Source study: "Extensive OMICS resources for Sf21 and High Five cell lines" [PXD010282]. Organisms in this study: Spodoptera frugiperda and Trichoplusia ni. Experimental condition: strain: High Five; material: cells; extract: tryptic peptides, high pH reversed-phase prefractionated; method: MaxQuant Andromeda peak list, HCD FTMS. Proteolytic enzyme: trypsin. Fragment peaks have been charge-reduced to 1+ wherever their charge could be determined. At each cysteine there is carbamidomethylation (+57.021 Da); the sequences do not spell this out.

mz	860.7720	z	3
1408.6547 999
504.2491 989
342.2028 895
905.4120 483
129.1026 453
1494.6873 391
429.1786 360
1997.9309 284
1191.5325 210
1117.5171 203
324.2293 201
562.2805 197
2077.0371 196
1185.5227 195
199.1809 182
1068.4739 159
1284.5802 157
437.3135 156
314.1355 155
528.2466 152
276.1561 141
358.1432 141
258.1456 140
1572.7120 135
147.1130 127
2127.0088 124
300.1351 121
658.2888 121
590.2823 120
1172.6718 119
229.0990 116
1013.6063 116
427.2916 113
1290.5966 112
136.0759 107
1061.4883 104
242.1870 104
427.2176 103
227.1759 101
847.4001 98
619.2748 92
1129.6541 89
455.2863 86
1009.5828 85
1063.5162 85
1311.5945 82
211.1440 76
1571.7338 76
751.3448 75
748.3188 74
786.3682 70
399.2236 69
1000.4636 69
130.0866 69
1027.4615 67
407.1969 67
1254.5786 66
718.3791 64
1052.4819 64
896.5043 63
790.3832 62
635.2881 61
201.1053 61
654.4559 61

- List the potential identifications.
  {"ILDLKPDTIYPGHGNVVEDPMEK": "confident, 99%"}

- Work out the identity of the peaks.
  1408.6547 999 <y13>
504.2491 989 <y4>
342.2028 895 <b3>
905.4120 483 <unknown>
129.1026 453 <y1-18>
1494.6873 391 <unknown>
429.1786 360 <unknown>
1997.9309 284 <y18>
1191.5325 210 <unknown>
1117.5171 203 <y10>
324.2293 201 <unknown>
562.2805 197 <unknown>
2077.0371 196 <unknown>
1185.5227 195 <unknown>
199.1809 182 <a2>
1068.4739 159 <unknown>
1284.5802 157 <unknown>
437.3135 156 <unknown>
314.1355 155 <internal PDT>
528.2466 152 <unknown>
276.1561 141 <y2>
358.1432 141 <internal PME>
258.1456 140 <y2-18>
1572.7120 135 <unknown>
147.1130 127 <y1>
2127.0088 124 <unknown>
300.1351 121 <unknown>
658.2888 121 <unknown>
590.2823 120 <internal PDTIY>
1172.6718 119 <unknown>
229.0990 116 <internal PM>
1013.6063 116 <unknown>
427.2916 113 <a4>
1290.5966 112 <unknown>
136.0759 107 <Imm-Y>
1061.4883 104 <unknown>
242.1870 104 <internal LK>
427.2176 103 <internal PDTI>
227.1759 101 <b2>
847.4001 98 <unknown>
619.2748 92 <y5>
1129.6541 89 <unknown>
455.2863 86 <b4>
1009.5828 85 <unknown>
1063.5162 85 <y19^2>
1311.5945 82 <y12>
211.1440 76 <unknown>
1571.7338 76 <unknown>
751.3448 75 <unknown>
748.3188 74 <y6>
786.3682 70 <y14^2>
399.2236 69 <unknown>
1000.4636 69 <unknown>
130.0866 69 <y1-17>
1027.4615 67 <unknown>
407.1969 67 <y3>
1254.5786 66 <y11>
718.3791 64 <unknown>
1052.4819 64 <unknown>
896.5043 63 <b8>
790.3832 62 <unknown>
635.2881 61 <unknown>
201.1053 61 <internal PM-28>
654.4559 61 <unknown>

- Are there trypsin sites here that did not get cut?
  None were missed.